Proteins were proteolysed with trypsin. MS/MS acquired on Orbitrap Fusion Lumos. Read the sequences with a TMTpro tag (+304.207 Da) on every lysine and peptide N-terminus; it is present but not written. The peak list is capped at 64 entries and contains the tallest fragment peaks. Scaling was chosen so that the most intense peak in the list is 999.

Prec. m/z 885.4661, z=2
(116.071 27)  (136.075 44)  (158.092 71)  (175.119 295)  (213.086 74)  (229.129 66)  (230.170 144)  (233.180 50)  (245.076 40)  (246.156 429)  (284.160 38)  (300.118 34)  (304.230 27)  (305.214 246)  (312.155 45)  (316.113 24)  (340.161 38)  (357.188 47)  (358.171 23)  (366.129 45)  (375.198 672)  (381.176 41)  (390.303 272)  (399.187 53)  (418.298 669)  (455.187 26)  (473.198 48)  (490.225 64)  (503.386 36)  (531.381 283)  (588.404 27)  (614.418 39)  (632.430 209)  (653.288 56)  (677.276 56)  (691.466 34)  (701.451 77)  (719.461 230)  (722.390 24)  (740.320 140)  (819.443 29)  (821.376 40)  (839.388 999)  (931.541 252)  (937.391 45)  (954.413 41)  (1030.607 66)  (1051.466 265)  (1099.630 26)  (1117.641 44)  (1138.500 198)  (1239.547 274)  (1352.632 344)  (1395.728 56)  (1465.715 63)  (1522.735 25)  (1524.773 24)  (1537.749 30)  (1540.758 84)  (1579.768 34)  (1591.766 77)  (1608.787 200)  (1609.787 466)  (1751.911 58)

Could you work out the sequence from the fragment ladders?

The neutral mass is 1768.918 Da for the 2+ precursor at m/z 885.4661.

The y series goes from the C-terminus, and its starting value is water plus a proton (19.018):
y1 175.119: +156.101 = R
y2 246.156: +71.037 = A
y3 375.198: +129.042 = E
y4 490.225: +115.027 = D
y5 653.288: +163.063 = Y
y6 740.320: +87.032 = S
y7 839.388: +99.068 = V
y8 954.413: +115.025 = D
y9 1051.466: +97.053 = P
y10 1138.500: +87.034 = S
y11 1239.547: +101.047 = T
y12 1352.632: +113.085 = L/I
The last y ion falls 417.29 short of MH+, which corresponds to L/I with the terminal +304.21

We read the b series from the N-terminus, starting from a proton (1.007):
b1 418.298: +417.291 = L/I with the terminal +304.21
b2 531.381: +113.083 = L/I
b3 632.430: +101.049 = T
b4 719.461: +87.031 = S
b6 931.541: +212.080 = possibly D + P
b7 1030.607: +99.066 = V
b8 1117.641: +87.034 = S
b10 1395.728: +278.087 = possibly D + Y, or M + M(+15.99)
b11 1524.773: +129.045 = E
Last b -> MH+ - H2O (whole peptide): 227.14 = possibly A + R, or L/I + N, or Q + V

With a calculated mass of 1768.917 Da, LLTSPDVSYDEAR is the matched peptide. The mass differences alone cannot distinguish L from I.

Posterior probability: 0.99
Fragment assignments:
- y1, 175.119
- y2, 246.156
- y3, 375.198
- y4, 490.225
- y5, 653.288
- y6, 740.320
- y7, 839.388
- y8, 954.413
- y9, 1051.466
- y10, 1138.500
- y11, 1239.547
- y12, 1352.632
- b1, 418.298
- b2, 531.381
- b3, 632.430
- b4, 719.461
- b6, 931.541
- b7, 1030.607
- b8, 1117.641
- b10, 1395.728
- b11, 1524.773
- y1-NH3, 158.092
- y2-NH3, 229.129
- y3-H2O, 357.188
- y3-NH3, 358.171
- y4-NH3, 473.198
- y7-H2O, 821.376
- y8-NH3, 937.391
- b3-H2O, 614.418
- b4-H2O, 701.451
- b8-H2O, 1099.630
- a1, 390.303
- a2, 503.386
- a4, 691.466
- internal-PD, 213.086
- internal-DE, 245.076
- internal-SPD, 300.118
- internal-PDV, 312.155
- internal-DEA, 316.113
- internal-SYD, 366.129
- internal-SPDV, 399.187
- internal-PDVSYD, 677.276
- immonium Y, 136.075
- cleaved tag, 305.214